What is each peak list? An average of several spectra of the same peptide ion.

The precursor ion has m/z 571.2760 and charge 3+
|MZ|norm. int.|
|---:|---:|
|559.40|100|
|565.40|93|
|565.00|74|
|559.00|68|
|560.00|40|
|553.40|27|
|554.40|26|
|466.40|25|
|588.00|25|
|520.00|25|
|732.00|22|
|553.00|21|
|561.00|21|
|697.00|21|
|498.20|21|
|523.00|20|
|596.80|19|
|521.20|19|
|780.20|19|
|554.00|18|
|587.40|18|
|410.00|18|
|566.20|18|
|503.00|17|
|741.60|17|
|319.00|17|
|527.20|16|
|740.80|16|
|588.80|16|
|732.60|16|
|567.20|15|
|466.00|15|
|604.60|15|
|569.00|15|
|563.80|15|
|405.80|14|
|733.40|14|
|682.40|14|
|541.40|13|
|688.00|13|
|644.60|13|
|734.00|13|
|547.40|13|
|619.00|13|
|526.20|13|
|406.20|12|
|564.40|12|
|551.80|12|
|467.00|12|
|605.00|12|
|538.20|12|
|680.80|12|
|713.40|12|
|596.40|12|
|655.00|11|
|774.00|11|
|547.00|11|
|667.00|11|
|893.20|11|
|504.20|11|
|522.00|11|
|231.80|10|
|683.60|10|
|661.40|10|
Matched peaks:
m/z 319.00: y3+
m/z 406.20: y4+
m/z 605.00: y11++
m/z 741.60: y14++
m/z 780.20: b7+
m/z 547.40: b10++
m/z 596.80: b11++
m/z 740.80: b14++
m/z 565.40: precursor-H2O+++
Peptide: DDTATYIIEAVNSSGR
Confidence in the match: 0.99
Modified residues: none
Calculated mass: 1710.8061 Da

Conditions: Sample origin: Danio rerio. Fragmentation type: CID. Fragment tolerance: 0.5 m/z.